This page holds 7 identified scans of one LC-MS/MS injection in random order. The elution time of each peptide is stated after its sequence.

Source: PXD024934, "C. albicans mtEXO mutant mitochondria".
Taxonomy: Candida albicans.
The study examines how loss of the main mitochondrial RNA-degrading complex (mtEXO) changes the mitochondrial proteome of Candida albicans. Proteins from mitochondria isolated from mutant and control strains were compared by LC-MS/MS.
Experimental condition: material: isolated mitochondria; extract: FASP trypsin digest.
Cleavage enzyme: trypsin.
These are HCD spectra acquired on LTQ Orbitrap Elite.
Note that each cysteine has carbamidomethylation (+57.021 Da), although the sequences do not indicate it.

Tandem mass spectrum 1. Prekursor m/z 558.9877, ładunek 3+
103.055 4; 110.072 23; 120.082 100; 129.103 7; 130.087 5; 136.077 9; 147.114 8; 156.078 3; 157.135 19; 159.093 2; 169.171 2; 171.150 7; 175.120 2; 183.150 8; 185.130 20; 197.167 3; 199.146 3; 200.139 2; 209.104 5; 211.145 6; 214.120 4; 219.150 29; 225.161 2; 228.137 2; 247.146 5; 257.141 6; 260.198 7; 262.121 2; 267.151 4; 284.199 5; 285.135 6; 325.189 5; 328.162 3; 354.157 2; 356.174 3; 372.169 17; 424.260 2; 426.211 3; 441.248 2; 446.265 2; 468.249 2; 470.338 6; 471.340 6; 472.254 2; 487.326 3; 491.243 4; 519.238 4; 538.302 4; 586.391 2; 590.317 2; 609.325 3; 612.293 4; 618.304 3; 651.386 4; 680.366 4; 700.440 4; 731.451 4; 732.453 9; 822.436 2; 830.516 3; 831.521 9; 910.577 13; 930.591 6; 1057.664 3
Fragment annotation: 110.072: Imm-H; 120.082: Imm-F; 129.103: y1-H2O+; 130.087: y1-NH3+; 136.077: Imm-Y; 147.114: y1+; 183.150: internal PI-CO; 200.139: internal IN-CO; 209.104: internal AH; 211.145: internal PI; 214.120: internal NV; 219.150: a2+; 228.137: internal IN; 247.146: b2+; 257.141: internal HF-CO; 260.198: y2+; 285.135: internal HF; 325.189: internal PIN; 328.162: internal NVN; 356.174: internal AHF; 372.169: internal YAH; 424.260: internal PINV; 441.248: internal INVN; 472.254: internal FPIN; 487.326: y4+; 519.238: internal YAHF; 538.302: internal PINVN; 586.391: y5+; 618.304: b5+; 651.386: internal PINVNI; 700.440: y6+; 910.577: y8+
Potential peptides:
1. FVYAHFPINVNIIK: very high
tR = 120.2 min

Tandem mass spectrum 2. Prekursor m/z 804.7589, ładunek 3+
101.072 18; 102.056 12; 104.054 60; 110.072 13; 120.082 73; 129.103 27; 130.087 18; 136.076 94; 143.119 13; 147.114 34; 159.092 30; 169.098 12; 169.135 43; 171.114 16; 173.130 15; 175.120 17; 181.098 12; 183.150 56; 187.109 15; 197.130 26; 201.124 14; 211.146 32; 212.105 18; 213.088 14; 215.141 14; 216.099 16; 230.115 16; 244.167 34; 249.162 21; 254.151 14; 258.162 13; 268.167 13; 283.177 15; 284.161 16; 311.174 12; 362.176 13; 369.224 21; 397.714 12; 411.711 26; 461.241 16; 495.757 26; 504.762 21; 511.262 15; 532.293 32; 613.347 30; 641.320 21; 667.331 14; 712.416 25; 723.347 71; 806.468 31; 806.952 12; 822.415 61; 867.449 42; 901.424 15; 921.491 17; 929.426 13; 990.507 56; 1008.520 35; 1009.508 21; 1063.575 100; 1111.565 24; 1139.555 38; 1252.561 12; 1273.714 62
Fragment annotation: 101.072: a1+; 102.056: Imm-E; 104.054: Imm-M; 129.103: y1-H2O+; 130.087: y1-NH3+; 136.076: Imm-Y; 147.114: y1+; 169.098: internal VS-H2O; 169.135: internal PV-CO; 173.130: internal SL-CO; 183.150: internal PL-CO; 187.109: internal VS; 197.130: internal PV; 201.124: internal SL; 211.146: internal PL; 213.088: internal PD; 284.161: internal PVS; 362.176: b6++; 411.711: b7++; 461.241: b8++; 495.757: b9-H2O++; 504.762: b9++; 511.262: b4+; 532.293: y9++; 641.320: internal PVSLED; 667.331: y5+; 723.347: b6+; 822.415: b7+; 867.449: y7+; 921.491: b8+; 990.507: b9-H2O+; 1008.520: b9+; 1063.575: y9+; 1111.565: a10+; 1139.555: b10+; 1273.714: y11+
Potential peptides:
1. QRPEPDVVSMPLPVSLEDLYK: very high
tR = 139.2 min

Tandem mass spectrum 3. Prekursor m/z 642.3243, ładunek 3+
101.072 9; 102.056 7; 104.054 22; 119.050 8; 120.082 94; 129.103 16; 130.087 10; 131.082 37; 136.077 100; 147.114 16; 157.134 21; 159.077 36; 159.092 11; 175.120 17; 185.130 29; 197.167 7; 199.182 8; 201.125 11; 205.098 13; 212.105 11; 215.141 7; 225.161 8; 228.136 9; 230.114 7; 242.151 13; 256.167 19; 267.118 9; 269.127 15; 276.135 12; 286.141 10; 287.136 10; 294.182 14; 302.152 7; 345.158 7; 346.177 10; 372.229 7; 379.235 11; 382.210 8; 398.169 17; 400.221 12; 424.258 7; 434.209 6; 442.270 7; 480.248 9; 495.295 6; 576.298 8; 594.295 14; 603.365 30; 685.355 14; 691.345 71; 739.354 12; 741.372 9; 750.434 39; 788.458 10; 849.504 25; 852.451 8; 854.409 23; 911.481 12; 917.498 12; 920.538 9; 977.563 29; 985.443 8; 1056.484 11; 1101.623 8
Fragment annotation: 102.056: Imm-E; 104.054: Imm-M; 120.082: Imm-F; 129.103: y1-H2O+; 130.087: y1-NH3+; 131.082: a2+; 136.077: Imm-Y; 147.114: y1+; 157.134: internal IA-CO; 159.077: b2+; 185.130: internal IA; 212.105: b3-H2O+; 230.114: b3+; 242.151: internal AGL; 256.167: internal IAA; 269.127: b4-H2O+; 286.141: internal LGD; 287.136: b4+; 294.182: y2+; 346.177: y6++; 372.229: a5+; 382.210: b5-H2O+; 398.169: internal PNGE; 400.221: b5+; 480.248: y4+; 495.295: b6-H2O+; 594.295: y5+; 685.355: b8+; 691.345: y6+; 854.409: y7+; 985.443: y8+; 1056.484: y9+
Potential peptides:
1. SAAGLLGDIAAMYPNGEFK: very high
Apparently also in the isolation window: SAFGAVFPLFAR (2+, m/z 641.85): 175.120: y1+; 434.209: b5+; 603.365: y5+; 750.434: y6+; 849.504: y7+; 920.538: y8+; 977.563: y9+
tR = 150.2 min

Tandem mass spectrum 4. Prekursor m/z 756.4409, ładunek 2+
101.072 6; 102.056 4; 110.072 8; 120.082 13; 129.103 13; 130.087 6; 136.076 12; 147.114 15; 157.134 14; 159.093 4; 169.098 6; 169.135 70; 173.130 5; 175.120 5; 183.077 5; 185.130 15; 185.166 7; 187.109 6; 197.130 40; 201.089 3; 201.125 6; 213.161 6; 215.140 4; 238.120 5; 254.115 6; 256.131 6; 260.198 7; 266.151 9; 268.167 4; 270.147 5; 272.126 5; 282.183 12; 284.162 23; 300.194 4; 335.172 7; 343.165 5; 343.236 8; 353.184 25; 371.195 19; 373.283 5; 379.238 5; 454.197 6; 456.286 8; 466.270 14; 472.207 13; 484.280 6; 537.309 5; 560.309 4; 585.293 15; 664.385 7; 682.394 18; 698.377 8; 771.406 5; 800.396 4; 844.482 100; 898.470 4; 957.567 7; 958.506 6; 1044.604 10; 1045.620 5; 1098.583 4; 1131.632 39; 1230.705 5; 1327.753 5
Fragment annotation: 102.056: Imm-E; 129.103: y1-H2O+; 130.087: y1-NH3+; 147.114: y1+; 157.134: a2+; 185.130: b2+; 238.120: internal PSA-H2O; 256.131: internal PSA; 260.198: y2+; 266.151: internal PVS-H2O; 268.167: internal APV; 282.183: b3+; 284.162: internal PVS; 343.165: internal PSAS; 371.195: internal PVSS; 373.283: y3+; 472.207: internal PSASE; 484.280: internal PVSSI; 537.309: b6-H2O+; 585.293: internal PSASEI; 664.385: y13++; 844.482: y8+; 957.567: y9+; 1044.604: y10+; 1131.632: y11+; 1230.705: y12+; 1327.753: y13+
Potential peptides:
1. IAPVSSIPSASEILK: very high
Apparently also in the isolation window: LVSISITDPAPEIR (2+, m/z 755.93): 175.120: y1+; 213.161: b2+; 300.194: b3+; 682.394: y6+; 898.470: y8+; 1098.583: y10+
tR = 104.7 min

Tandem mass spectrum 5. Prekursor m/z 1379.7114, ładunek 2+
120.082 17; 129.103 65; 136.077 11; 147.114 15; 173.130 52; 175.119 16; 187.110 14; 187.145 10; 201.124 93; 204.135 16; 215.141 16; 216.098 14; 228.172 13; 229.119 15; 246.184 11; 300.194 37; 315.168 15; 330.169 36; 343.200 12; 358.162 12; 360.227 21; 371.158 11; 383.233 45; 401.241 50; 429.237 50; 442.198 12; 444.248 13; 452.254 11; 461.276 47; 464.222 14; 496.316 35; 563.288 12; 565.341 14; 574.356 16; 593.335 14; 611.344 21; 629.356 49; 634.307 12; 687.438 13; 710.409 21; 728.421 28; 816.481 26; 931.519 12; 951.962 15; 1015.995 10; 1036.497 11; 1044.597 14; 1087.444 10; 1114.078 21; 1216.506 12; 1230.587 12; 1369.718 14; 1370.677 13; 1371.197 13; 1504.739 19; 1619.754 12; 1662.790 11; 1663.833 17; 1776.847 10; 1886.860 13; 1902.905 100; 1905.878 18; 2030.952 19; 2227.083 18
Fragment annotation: 129.103: y1-H2O+; 147.114: y1+; 173.130: a2+; 187.145: internal TL-CO; 201.124: b2+; 215.141: internal TL; 216.098: internal TN; 228.172: y2-H2O+; 229.119: internal LD; 246.184: y2+; 300.194: b3+; 315.168: internal TNV; 330.169: internal TLD; 343.200: y3-NH3+; 358.162: internal LDE; 360.227: y3+; 383.233: b4-H2O+; 401.241: b4+; 429.237: internal VTLD; 444.248: y4-NH3+; 461.276: y4+; 496.316: b5-H2O+; 574.356: y5+; 611.344: b6-H2O+; 629.356: b6+; 687.438: y6+; 710.409: b7-H2O+; 728.421: b7+; 816.481: y7+; 931.519: y8+; 951.962: y16++; 1015.995: y17++; 1036.497: b18++; 1044.597: y9+; 1369.718: b12+; 1370.677: prec-H2O++; 1371.197: prec-NH3++; 1504.739: y13+; 1619.754: y14+; 1902.905: y16+; 2030.952: y17+; 2227.083: y19-H2O+
Potential peptides:
1. SIVTLDVKPWDDETDLDELLTNVK: very high
tR = 156.8 min

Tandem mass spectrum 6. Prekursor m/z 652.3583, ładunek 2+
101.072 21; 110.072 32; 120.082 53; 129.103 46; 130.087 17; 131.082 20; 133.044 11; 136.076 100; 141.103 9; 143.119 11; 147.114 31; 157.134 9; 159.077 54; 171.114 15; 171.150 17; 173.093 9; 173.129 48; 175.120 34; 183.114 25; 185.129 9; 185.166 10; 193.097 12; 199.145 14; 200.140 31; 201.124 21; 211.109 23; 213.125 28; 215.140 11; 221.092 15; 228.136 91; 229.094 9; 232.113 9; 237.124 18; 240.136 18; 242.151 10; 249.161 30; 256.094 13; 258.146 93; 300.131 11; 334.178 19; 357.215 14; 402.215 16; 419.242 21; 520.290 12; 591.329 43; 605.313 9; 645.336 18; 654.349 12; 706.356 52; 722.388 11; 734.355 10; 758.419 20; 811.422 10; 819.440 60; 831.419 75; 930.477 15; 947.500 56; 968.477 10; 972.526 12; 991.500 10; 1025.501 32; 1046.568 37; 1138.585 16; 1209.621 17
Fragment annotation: 101.072: Imm-Q; 120.082: Imm-F; 131.082: a2+; 159.077: b2+; 175.120: y1+; 240.136: b3-H2O+; 258.146: b3+; 357.215: b4+; 402.215: y3-NH3+; 419.242: y3+; 520.290: y4+; 591.329: y5+; 706.356: y6+; 819.440: y7+; 930.477: y8-NH3+; 947.500: y8+; 1046.568: y9+
Potential peptides:
1. SAVVQIDATPFR: very high
tR = 87.1 min

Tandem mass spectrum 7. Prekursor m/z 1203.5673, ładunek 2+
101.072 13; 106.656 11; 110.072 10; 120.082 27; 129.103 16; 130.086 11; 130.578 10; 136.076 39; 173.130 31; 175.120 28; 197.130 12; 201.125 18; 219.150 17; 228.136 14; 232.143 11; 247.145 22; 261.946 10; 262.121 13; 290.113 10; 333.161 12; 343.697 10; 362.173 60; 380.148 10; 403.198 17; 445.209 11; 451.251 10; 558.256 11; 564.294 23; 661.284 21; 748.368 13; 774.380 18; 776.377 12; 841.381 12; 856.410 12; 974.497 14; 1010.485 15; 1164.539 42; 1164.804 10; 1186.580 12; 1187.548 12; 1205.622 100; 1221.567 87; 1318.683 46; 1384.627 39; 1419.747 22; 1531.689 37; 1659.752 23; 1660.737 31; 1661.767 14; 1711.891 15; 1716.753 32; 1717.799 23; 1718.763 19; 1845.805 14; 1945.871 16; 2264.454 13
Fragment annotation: 101.072: Imm-Q; 120.082: Imm-F; 136.076: Imm-Y; 173.130: internal VT-CO; 175.120: y1+; 201.125: internal VT; 219.150: a2+; 232.143: y2+; 247.145: b2+; 262.121: internal NF; 362.173: b3+; 564.294: y5+; 856.410: y7+; 1010.485: y9+; 1164.539: y11+; 1221.567: y12+; 1384.627: y13+; 1531.689: y14+; 1659.752: y16+; 1716.753: y17+; 1945.871: y19+
Potential peptides:
1. VFDVTQGGAFYGPGGPYENFAGR: very high
tR = 120.0 min